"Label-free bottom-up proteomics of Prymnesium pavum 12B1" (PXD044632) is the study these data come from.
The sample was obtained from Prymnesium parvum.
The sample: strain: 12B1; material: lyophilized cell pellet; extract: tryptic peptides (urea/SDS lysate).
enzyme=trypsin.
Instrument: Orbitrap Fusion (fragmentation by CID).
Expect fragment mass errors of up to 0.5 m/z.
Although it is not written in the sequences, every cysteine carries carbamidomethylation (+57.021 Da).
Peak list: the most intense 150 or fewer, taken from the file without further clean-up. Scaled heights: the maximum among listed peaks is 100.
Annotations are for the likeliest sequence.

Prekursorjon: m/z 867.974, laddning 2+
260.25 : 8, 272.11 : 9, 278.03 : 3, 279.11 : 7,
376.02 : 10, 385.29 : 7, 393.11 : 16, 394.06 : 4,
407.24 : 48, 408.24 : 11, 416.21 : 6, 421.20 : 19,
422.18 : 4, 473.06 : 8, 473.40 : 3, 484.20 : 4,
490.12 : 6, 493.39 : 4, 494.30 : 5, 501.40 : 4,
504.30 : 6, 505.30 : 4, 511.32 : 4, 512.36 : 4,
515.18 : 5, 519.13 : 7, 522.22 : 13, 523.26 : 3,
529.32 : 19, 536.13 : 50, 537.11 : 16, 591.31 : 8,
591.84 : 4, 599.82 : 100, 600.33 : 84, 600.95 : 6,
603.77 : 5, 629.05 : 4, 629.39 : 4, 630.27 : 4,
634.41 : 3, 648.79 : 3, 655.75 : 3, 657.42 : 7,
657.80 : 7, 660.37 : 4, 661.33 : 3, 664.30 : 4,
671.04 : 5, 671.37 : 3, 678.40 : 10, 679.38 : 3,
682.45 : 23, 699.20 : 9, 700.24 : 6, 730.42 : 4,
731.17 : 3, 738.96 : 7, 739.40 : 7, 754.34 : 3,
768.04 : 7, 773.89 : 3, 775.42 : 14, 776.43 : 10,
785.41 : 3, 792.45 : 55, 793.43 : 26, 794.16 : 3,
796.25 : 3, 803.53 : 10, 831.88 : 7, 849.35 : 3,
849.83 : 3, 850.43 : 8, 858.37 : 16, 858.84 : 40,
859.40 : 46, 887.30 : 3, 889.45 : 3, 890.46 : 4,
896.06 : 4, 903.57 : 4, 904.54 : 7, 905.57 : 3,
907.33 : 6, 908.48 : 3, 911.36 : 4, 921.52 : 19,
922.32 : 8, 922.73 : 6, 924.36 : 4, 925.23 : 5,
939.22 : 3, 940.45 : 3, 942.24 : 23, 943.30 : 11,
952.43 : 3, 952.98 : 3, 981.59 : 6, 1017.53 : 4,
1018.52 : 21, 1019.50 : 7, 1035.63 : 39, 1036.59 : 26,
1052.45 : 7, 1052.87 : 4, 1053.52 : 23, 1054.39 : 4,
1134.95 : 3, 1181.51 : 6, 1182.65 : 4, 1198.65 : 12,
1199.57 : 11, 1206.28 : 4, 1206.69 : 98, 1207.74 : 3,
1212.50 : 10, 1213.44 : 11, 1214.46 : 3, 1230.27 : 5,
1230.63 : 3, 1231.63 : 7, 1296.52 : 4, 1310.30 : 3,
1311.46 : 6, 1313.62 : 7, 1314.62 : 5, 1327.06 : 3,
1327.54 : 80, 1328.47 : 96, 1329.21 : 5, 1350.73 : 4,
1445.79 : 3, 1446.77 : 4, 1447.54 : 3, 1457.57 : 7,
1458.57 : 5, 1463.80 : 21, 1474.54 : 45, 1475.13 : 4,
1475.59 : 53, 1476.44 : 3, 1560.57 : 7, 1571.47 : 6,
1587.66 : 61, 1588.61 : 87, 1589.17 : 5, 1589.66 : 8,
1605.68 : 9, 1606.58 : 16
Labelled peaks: a3+ 260.25, y2+ 272.11, y3+ 385.29, b4+ 416.21, a5+ 501.40, b5-H2O+ 511.32, b5-NH3+ 512.36, b5+ 529.32, y6+ 682.45, b7+ 754.34, y8-H2O+ 792.45, prec-H2O++ 859.40, y11+ 981.59, b12-H2O+ 1035.63, b12-H2O+ 13C 1036.59, b12+ 1053.52, b12+ 13C 1054.39, y13+ 1206.69, y13+ 13C 1207.74, b15+ 1350.73, b16-H2O+ 1445.79, b16-NH3+ 1446.77, b16+ 1463.80
Plausible peptides: {"LSSQIPQGGGGAPSLIPR": 0.99}
Molecular formula: C75H127N23O24
Theoretical neutral mass: 1733.9424 Da
Bonds covered: 6 of 17
From protein: Prohibitin (AB1Y20_017888, A0AB34JQD7)
Measured neutral mass: 1733.933 Da
Order not fixed by the main ion series: L1-Q4, P6-Q7, G8-A12, P13-L15, P17-R18